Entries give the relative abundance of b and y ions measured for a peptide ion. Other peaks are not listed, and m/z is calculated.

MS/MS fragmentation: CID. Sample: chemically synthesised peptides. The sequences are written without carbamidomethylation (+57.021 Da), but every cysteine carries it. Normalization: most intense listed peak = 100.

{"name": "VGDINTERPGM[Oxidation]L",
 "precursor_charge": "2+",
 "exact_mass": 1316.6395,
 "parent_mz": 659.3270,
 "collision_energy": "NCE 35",
 "data": [[272.124, 19, "b3"], [279.137, 4, "y2"], [336.159, 2, "y3"], [385.208, 10, "b4"], [433.212, 73, "y4"], [467.227, 1, "y8^2"], [499.251, 8, "b5"], [520.262, 1, "b10^2"], [523.769, 2, "y9^2"], [581.282, 2, "y10^2"], [589.313, 40, "y5"], [593.780, 40, "b11^2"], [600.299, 8, "b6"], [609.793, 4, "y11^2"], [718.355, 35, "y6"], [729.341, 11, "b7"], [819.403, 41, "y7"], [885.442, 100, "b8"], [933.446, 73, "y8"], [1039.517, 2, "b10"], [1046.530, 7, "y9"], [1161.557, 2, "y10"], [1218.578, 2, "y11"]]}

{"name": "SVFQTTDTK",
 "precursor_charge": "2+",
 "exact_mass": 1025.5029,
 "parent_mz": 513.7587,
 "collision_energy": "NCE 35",
 "data": [[187.108, 19, "b2"], [248.160, 11, "y2"], [334.176, 7, "b3"], [363.187, 6, "y3"], [420.709, 100, "y7^2"], [462.235, 6, "b4"], [464.235, 11, "y4"], [470.243, 2, "y8^2"], [563.282, 5, "b5"], [565.283, 21, "y5"], [664.330, 4, "b6"], [693.341, 17, "y6"], [779.357, 8, "b7"], [840.410, 88, "y7"], [880.405, 3, "b8"]]}

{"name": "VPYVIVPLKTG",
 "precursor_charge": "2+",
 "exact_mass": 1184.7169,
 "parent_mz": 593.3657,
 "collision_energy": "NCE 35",
 "data": [[177.087, 3, "y2"], [197.128, 6, "b2"], [258.163, 2, "y5^2"], [305.182, 9, "y3"], [360.192, 47, "b3"], [413.773, 2, "y8^2"], [418.266, 2, "y4"], [459.260, 35, "b4"], [495.305, 7, "y9^2"], [505.326, 6, "b9^2"], [515.319, 100, "y5"], [543.832, 54, "y10^2"], [555.850, 32, "b10^2"], [572.344, 61, "b5"], [614.387, 59, "y6"], [671.413, 68, "b6"], [727.471, 77, "y7"], [768.465, 8, "b7"], [826.540, 31, "y8"], [881.549, 48, "b8"], [989.603, 34, "y9"], [1009.644, 23, "b9"], [1086.656, 4, "y10"]]}

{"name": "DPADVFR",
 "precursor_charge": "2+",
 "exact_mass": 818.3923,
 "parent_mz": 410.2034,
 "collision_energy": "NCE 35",
 "data": [[175.119, 8, "y1"], [213.087, 37, "b2"], [284.124, 49, "b3"], [304.164, 7, "y5^2"], [322.187, 38, "y2"], [352.690, 68, "y6^2"], [399.151, 32, "b4"], [421.256, 48, "y3"], [498.219, 17, "b5"], [536.283, 100, "y4"], [607.320, 97, "y5"], [645.288, 5, "b6"]]}

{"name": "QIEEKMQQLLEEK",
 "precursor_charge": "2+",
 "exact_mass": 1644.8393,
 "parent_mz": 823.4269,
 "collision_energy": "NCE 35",
 "data": [[276.155, 29, "y2"], [405.198, 14, "y3"], [518.282, 29, "y4"], [573.813, 29, "y9^2"], [631.366, 29, "y5"], [638.334, 43, "y10^2"], [702.856, 29, "y11^2"], [750.374, 29, "b12^2"], [759.425, 57, "y6"], [887.483, 43, "y7"], [1018.524, 100, "y8"], [1128.572, 14, "b9"], [1146.619, 43, "y9"], [1241.656, 14, "b10"], [1275.661, 29, "y10"], [1370.698, 29, "b11"], [1404.704, 29, "y11"]]}

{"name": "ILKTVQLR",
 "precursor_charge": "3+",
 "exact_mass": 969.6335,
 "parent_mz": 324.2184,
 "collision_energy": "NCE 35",
 "data": [[175.119, 3, "y1"], [227.175, 7, "b2"], [228.663, 2, "b4^2"], [278.197, 2, "b5^2"], [288.203, 6, "y2"], [308.692, 1, "y5^2"], [342.226, 1, "b6^2"], [372.740, 50, "y6^2"], [398.768, 1, "b7^2"], [416.262, 6, "y3"], [429.282, 100, "y7^2"], [515.330, 1, "y4"], [616.378, 7, "y5"]]}

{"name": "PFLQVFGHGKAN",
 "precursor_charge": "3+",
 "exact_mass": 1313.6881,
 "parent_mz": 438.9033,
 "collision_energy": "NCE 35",
 "data": [[245.128, 13, "b2"], [263.640, 8, "y5^2"], [292.151, 3, "y6^2"], [358.213, 3, "b3"], [365.685, 6, "y7^2"], [389.214, 8, "y4"], [415.219, 9, "y8^2"], [463.748, 3, "b8^2"], [479.249, 9, "y9^2"], [486.271, 7, "b4"], [526.273, 6, "y5"], [535.791, 100, "y10^2"], [556.306, 2, "b10^2"], [583.295, 7, "y6"], [585.340, 9, "b5"], [591.825, 8, "b11^2"], [609.325, 53, "y11^2"], [730.363, 4, "y7"], [789.429, 1, "b7"], [829.432, 3, "y8"]]}